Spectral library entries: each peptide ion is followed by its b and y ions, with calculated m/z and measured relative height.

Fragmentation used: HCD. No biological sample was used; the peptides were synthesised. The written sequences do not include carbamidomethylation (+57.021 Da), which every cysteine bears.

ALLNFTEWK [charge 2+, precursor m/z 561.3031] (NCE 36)
* 147.113 -> 0.23 = y1
* 185.128 -> 1.00 = b2
* 298.213 -> 0.08 = b3
* 333.192 -> 1.00 = y2
* 412.255 -> 0.03 = b4
* 462.235 -> 0.20 = y3
* 563.282 -> 0.40 = y4
* 710.351 -> 0.42 = y5
* 824.394 -> 0.70 = y6
* 937.478 -> 0.54 = y7

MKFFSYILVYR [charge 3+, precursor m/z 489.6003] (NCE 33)
* 175.119 -> 0.18 = y1
* 260.143 -> 0.03 = b2
* 275.671 -> 0.03 = y4²⁺
* 321.159 -> 0.13 = b5²⁺
* 338.182 -> 0.26 = y2
* 407.211 -> 0.02 = b3
* 437.251 -> 0.57 = y3
* 550.335 -> 1.00 = y4
* 554.280 -> 0.03 = b4
* 641.312 -> 0.04 = b5
* 663.419 -> 0.19 = y5
* 804.375 -> 0.18 = b6
* 826.482 -> 0.03 = y6
* 913.514 -> 0.02 = y7
* 917.459 -> 0.06 = b7
* 1060.583 -> 0.01 = y8

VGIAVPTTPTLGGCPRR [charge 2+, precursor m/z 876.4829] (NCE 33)
* 175.119 -> 0.27 = y1
* 270.181 -> 0.44 = b3
* 341.218 -> 0.75 = b4
* 440.287 -> 0.08 = b5
* 507.269 -> 0.16 = y9²⁺
* 557.793 -> 0.12 = y10²⁺
* 656.843 -> 1.00 = y12²⁺
* 706.377 -> 0.14 = y13²⁺
* 741.896 -> 0.12 = y14²⁺
* 826.949 -> 0.08 = y16²⁺
* 1013.531 -> 0.26 = y9
* 1114.579 -> 0.05 = y10
* 1215.626 -> 0.12 = y11
* 1312.679 -> 0.85 = y12
* 1577.847 -> 0.06 = b16
* 1595.869 -> 0.08 = y15

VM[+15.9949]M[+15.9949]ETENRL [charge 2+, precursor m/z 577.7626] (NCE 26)
* 247.111 -> 0.39 = b2
* 288.203 -> 0.04 = y2
* 394.146 -> 0.10 = b3
* 402.246 -> 0.12 = y3
* 454.711 -> 0.09 = y7²⁺
* 512.215 -> 0.13 = b8²⁺
* 523.189 -> 0.08 = b4
* 528.228 -> 0.77 = y8²⁺
* 531.289 -> 0.12 = y4
* 624.237 -> 0.02 = b5
* 632.336 -> 0.27 = y5
* 753.279 -> 0.02 = b6
* 761.379 -> 0.30 = y6
* 908.414 -> 1.00 = y7
* 1055.450 -> 0.06 = y8

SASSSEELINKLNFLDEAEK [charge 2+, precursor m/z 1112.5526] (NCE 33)
* 147.113 -> 0.31 = y1
* 159.076 -> 0.21 = b2
* 246.108 -> 0.12 = b3
* 276.155 -> 0.32 = y2
* 333.140 -> 0.04 = b4
* 347.193 -> 0.53 = y3
* 420.173 -> 0.03 = b5
* 476.235 -> 0.63 = y4
* 549.215 -> 0.13 = b6
* 591.262 -> 0.58 = y5
* 678.258 -> 0.47 = b7
* 687.349 -> 0.06 = b13²⁺
* 704.346 -> 0.40 = y6
* 717.385 -> 0.03 = y12²⁺
* 760.883 -> 0.06 = b14²⁺
* 773.927 -> 0.10 = y13²⁺
* 791.342 -> 0.43 = b8
* 817.425 -> 0.02 = b15²⁺
* 838.449 -> 0.12 = y14²⁺
* 851.415 -> 0.41 = y7
* 902.970 -> 0.09 = y15²⁺
* 904.426 -> 0.17 = b9
* 946.486 -> 0.15 = y16²⁺
* 965.457 -> 0.76 = y8
* 990.002 -> 0.14 = y17²⁺
* 1018.469 -> 0.06 = b10
* 1033.518 -> 0.22 = y18²⁺
* 1069.037 -> 0.03 = y19²⁺
* 1078.542 -> 0.68 = y9
* 1146.564 -> 0.03 = b11
* 1206.636 -> 0.35 = y10
* 1259.648 -> 0.24 = b12
* 1320.679 -> 1.00 = y11
* 1373.691 -> 0.12 = b13
* 1433.763 -> 0.53 = y12
* 1520.759 -> 0.06 = b14
* 1546.848 -> 0.23 = y13
* 1633.843 -> 0.02 = b15
* 1675.890 -> 0.09 = y14
* 1748.870 -> 0.06 = b16

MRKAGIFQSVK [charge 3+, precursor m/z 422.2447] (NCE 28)
* 147.113 -> 0.51 = y1
* 244.144 -> 0.09 = b4²⁺
* 246.181 -> 0.09 = y2
* 272.655 -> 0.05 = b5²⁺
* 288.149 -> 0.05 = b2
* 304.674 -> 0.16 = y5²⁺
* 329.197 -> 0.19 = b6²⁺
* 333.213 -> 0.32 = y3
* 389.727 -> 0.05 = y7²⁺
* 402.731 -> 0.12 = b7²⁺
* 416.244 -> 0.25 = b3
* 461.272 -> 0.32 = y4
* 466.760 -> 0.14 = b8²⁺
* 487.281 -> 0.14 = b4
* 510.276 -> 0.26 = b9²⁺
* 544.302 -> 0.30 = b5
* 559.811 -> 0.11 = b10²⁺
* 567.343 -> 0.05 = y10²⁺
* 608.340 -> 1.00 = y5
* 657.386 -> 0.26 = b6
* 721.424 -> 0.05 = y6
* 778.446 -> 0.11 = y7
* 804.455 -> 0.09 = b7
* 932.513 -> 0.04 = b8
* 1019.545 -> 0.07 = b9

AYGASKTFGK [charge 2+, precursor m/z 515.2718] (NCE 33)
* 147.113 -> 0.09 = y1
* 204.134 -> 0.12 = y2
* 235.108 -> 0.19 = b2
* 292.129 -> 0.19 = b3
* 334.192 -> 0.03 = y6²⁺
* 351.203 -> 0.10 = y3
* 369.711 -> 0.06 = y7²⁺
* 398.222 -> 0.24 = y8²⁺
* 452.250 -> 0.21 = y4
* 479.753 -> 0.30 = y9²⁺
* 580.345 -> 0.08 = y5
* 667.377 -> 0.28 = y6
* 679.341 -> 0.01 = b7
* 738.414 -> 0.13 = y7
* 795.436 -> 1.00 = y8
* 826.409 -> 0.01 = b8
* 883.431 -> 0.01 = b9
* 958.499 -> 0.05 = y9

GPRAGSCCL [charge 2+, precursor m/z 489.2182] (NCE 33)
* 132.102 -> 0.23 = y1
* 155.081 -> 0.02 = b2
* 263.640 -> 0.06 = b6²⁺
* 292.133 -> 0.50 = y2
* 311.183 -> 0.14 = b3
* 343.656 -> 0.24 = b7²⁺
* 382.220 -> 0.06 = b4
* 423.671 -> 0.05 = b8²⁺
* 439.241 -> 0.16 = b5
* 452.163 -> 0.04 = y3
* 526.273 -> 0.46 = b6
* 686.304 -> 1.00 = b7
* 823.355 -> 0.04 = y7
* 846.335 -> 0.27 = b8

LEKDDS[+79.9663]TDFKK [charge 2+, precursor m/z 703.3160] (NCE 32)
* 147.113 -> 0.99 = y1
* 243.134 -> 0.57 = b2
* 275.208 -> 0.65 = y2
* 422.276 -> 0.83 = y3
* 486.256 -> 0.44 = b4
* 582.253 -> 1.00 = y9²⁺
* 601.283 -> 0.58 = b5
* 638.351 -> 0.44 = y5
* 805.349 -> 0.30 = y6
* 984.356 -> 0.56 = b8
* 1035.403 -> 0.45 = y8
* 1163.498 -> 0.49 = y9

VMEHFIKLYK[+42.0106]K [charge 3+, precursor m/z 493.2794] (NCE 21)
* 147.113 -> 0.02 = y1
* 231.116 -> 0.12 = b2
* 297.186 -> 0.03 = y4²⁺
* 317.218 -> 0.01 = y2
* 361.234 -> 0.03 = y5²⁺
* 443.236 -> 0.02 = b7²⁺
* 480.282 -> 0.07 = y3
* 491.310 -> 0.04 = y7²⁺
* 497.218 -> 0.01 = b4
* 499.778 -> 0.04 = b8²⁺
* 559.840 -> 0.16 = y8²⁺
* 593.366 -> 0.09 = y4
* 624.361 -> 1.00 = y9²⁺
* 644.286 -> 0.01 = b5
* 666.363 -> 0.03 = b10²⁺
* 689.881 -> 0.88 = y10²⁺
* 721.461 -> 0.04 = y5
* 757.370 -> 0.06 = b6
* 834.545 -> 0.01 = y6

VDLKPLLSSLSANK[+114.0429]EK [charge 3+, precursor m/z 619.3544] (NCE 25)
* 147.113 -> 0.03 = y1
* 215.103 -> 0.08 = b2
* 276.155 -> 0.03 = y2
* 328.187 -> 0.04 = b3
* 352.190 -> 0.02 = y5²⁺
* 390.255 -> 0.05 = b7²⁺
* 395.706 -> 0.12 = y6²⁺
* 433.771 -> 0.04 = b8²⁺
* 452.248 -> 0.09 = y7²⁺
* 456.282 -> 0.01 = b4
* 477.287 -> 0.06 = b9²⁺
* 495.764 -> 0.06 = y8²⁺
* 518.293 -> 0.06 = y3
* 533.829 -> 0.03 = b10²⁺
* 539.280 -> 0.05 = y9²⁺
* 577.345 -> 0.10 = b11²⁺
* 612.864 -> 0.01 = b12²⁺
* 632.336 -> 0.29 = y4
* 666.419 -> 0.07 = b6
* 700.891 -> 0.10 = y12²⁺
* 703.373 -> 0.36 = y5
* 764.938 -> 0.04 = y13²⁺
* 779.503 -> 0.17 = b7
* 790.405 -> 1.00 = y6
* 790.954 -> 0.03 = b14²⁺
* 821.480 -> 0.09 = y14²⁺
* 855.475 -> 0.05 = b15²⁺
* 866.535 -> 0.09 = b8
* 878.994 -> 0.08 = y15²⁺
* 903.489 -> 0.12 = y7
* 953.567 -> 0.32 = b9
* 990.521 -> 0.08 = y8
* 1066.651 -> 0.06 = b10
* 1077.553 -> 0.06 = y9
* 1153.683 -> 0.01 = b11

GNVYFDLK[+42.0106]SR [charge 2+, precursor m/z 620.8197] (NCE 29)
* 136.074 -> 0.09 = immonium Y
* 172.072 -> 0.66 = b2
* 175.119 -> 0.02 = y1
* 262.151 -> 0.10 = y2
* 271.140 -> 0.44 = b3
* 404.222 -> 0.01 = y6²⁺
* 432.257 -> 0.12 = y3
* 434.203 -> 0.04 = b4
* 485.753 -> 0.03 = y7²⁺
* 535.287 -> 0.01 = y8²⁺
* 545.341 -> 0.22 = y4
* 581.272 -> 0.02 = b5
* 660.367 -> 0.45 = y5
* 807.436 -> 1.00 = y6
* 970.499 -> 0.93 = y7
* 1069.568 -> 0.09 = y8

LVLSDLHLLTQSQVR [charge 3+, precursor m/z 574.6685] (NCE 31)
* 175.119 -> 0.08 = y1
* 213.160 -> 0.44 = b2
* 274.187 -> 0.02 = y2
* 326.244 -> 0.02 = b3
* 402.246 -> 0.03 = y3
* 489.278 -> 0.09 = y4
* 541.309 -> 0.24 = y9²⁺
* 597.851 -> 0.14 = y10²⁺
* 617.337 -> 0.12 = y5
* 655.365 -> 0.06 = y11²⁺
* 698.881 -> 0.28 = y12²⁺
* 718.384 -> 0.36 = y6
* 755.423 -> 1.00 = y13²⁺
* 778.446 -> 0.04 = b7
* 804.957 -> 0.17 = y14²⁺
* 831.468 -> 0.52 = y7
* 891.530 -> 0.02 = b8
* 944.552 -> 0.41 = y8
* 1081.611 -> 0.14 = y9
* 1194.695 -> 0.01 = y10
* 1309.722 -> 0.02 = y11